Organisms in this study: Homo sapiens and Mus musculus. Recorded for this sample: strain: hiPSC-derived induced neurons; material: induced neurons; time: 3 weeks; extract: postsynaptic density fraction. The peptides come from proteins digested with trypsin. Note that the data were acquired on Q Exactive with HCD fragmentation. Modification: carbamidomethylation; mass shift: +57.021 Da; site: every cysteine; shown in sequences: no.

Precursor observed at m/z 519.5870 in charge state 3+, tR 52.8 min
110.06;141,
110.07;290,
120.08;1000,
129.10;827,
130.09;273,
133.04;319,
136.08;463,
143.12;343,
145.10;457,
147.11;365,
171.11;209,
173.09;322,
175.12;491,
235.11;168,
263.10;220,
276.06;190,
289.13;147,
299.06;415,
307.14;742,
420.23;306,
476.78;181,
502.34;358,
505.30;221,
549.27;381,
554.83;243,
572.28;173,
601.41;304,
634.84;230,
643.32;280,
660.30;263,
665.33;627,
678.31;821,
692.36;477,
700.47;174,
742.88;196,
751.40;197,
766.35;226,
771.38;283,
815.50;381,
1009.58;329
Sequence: FKGFNDGLEELCK (prob. 0.99)
Elemental formula: C69H105N17O22S
Calculated monoisotopic mass: 1555.7341 Da
Explained intensity: 40%
Ions assigned: y1 = 147.11 | y2 = 307.14 | y3 = 420.23 | y4 = 549.27 | y5 = 678.31 | b7 = 766.35 | y1-H2O = 129.10 | y1-NH3 = 130.09 | y2-H2O = 289.13 | y5-H2O = 660.30 | imm F = 120.08 | imm C(cam) = 133.04
Probably mixed in: ATDCVGHDVVTLLR [z=3] - b2 = 173.09 | y1 = 175.12 | y5 = 601.41 | y6 = 700.47 | y7 = 815.50 | y9 = 1009.58